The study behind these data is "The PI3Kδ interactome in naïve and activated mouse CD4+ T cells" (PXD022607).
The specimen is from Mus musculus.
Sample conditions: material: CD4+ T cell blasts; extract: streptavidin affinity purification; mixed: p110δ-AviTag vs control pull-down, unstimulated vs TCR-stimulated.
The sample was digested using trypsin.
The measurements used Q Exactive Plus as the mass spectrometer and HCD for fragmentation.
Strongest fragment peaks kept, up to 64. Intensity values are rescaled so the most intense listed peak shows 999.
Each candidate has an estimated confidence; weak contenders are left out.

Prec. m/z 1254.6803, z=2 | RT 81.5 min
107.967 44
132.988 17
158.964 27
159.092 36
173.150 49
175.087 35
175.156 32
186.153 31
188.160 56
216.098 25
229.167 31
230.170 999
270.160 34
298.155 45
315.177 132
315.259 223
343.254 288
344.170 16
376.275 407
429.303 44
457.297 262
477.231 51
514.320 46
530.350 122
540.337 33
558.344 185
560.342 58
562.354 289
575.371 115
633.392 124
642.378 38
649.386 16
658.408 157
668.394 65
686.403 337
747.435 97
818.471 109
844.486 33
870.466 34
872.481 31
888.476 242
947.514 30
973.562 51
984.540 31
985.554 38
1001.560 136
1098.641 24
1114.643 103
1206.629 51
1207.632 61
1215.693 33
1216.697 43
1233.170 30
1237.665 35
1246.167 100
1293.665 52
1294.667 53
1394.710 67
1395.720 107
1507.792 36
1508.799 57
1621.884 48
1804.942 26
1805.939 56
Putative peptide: [TMT6plex]-INTQW[Oxidation]LLTSGTTEANAWK[TMT6plex], probability 75% or none of these, probability 25%
Neutral mass: 2507.346 Da
Labelled peaks:
107.967 44 ?
132.988 17 ?
158.964 27 ?
159.092 36 W immonium
173.150 49 ?
175.087 35 ?
175.156 32 ?
186.153 31 ?
188.160 56 ?
216.098 25 NT internal
229.167 31 ?
230.170 999 intact tag
270.160 34 ?
298.155 45 ?
315.177 132 ?
315.259 223 a1
343.254 288 b1
344.170 16 ?
376.275 407 y1
429.303 44 a2
457.297 262 b2
477.231 51 ?
514.320 46 ?
530.350 122 a3
540.337 33 b3-H2O
558.344 185 b3
560.342 58 ?
562.354 289 y2
575.371 115 ?
633.392 124 y3
642.378 38 ?
649.386 16 ?
658.408 157 a4
668.394 65 b4-H2O
686.403 337 b4
747.435 97 y4
818.471 109 y5
844.486 33 ?
870.466 34 b5-H2O
872.481 31 ?
888.476 242 b5
947.514 30 y6
973.562 51 a6
984.540 31 b6-NH3
985.554 38 ?
1001.560 136 b6
1098.641 24 ?
1114.643 103 b7
1206.629 51 y9
1207.632 61 y9 isotope
1215.693 33 b8
1216.697 43 b8 isotope
1233.170 30 ?
1237.665 35 ?
1246.167 100 p-NH3++
1293.665 52 y10
1294.667 53 y10 isotope
1394.710 67 y11
1395.720 107 y11 isotope
1507.792 36 y12
1508.799 57 y12 isotope
1621.884 48 ?
1804.942 26 y14-H2O
1805.939 56 y14-NH3